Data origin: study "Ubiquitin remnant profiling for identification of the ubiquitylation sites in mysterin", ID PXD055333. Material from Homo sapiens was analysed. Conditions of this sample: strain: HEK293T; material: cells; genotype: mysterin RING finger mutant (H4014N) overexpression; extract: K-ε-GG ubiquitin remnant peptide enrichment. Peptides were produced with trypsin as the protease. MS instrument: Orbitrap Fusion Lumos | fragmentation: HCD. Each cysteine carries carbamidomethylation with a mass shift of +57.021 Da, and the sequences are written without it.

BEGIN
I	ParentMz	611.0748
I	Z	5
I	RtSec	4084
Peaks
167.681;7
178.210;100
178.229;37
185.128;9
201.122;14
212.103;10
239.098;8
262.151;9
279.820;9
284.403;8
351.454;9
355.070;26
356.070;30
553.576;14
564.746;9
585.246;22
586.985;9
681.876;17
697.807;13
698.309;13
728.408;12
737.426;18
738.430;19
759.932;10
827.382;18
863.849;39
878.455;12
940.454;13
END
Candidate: RGHDDLGDHYLDCGDLSNALK(gg)CYSR
Estimated probability: 90%
Other contenders: none in contention
Calculated mass: 3050.3359 Da
Error: +0.6 ppm
Protein match: COP9 signalosome complex subunit 1 (GPS1, Q13098)
Residues: 163-187
Taxon: Homo sapiens
Precursor neutral mass: 3050.338 Da
Order not shown by the fragments: R1-D12, C13-D15, L16-L20, C22-Y23, S24-R25
Peaks accounted for: y2 +SR (262.15), y4 +CY (585.25), y5 +K(gg) (827.38), b12++ (697.81), b15++ +CGD (863.85), b12++ iso1 (698.31)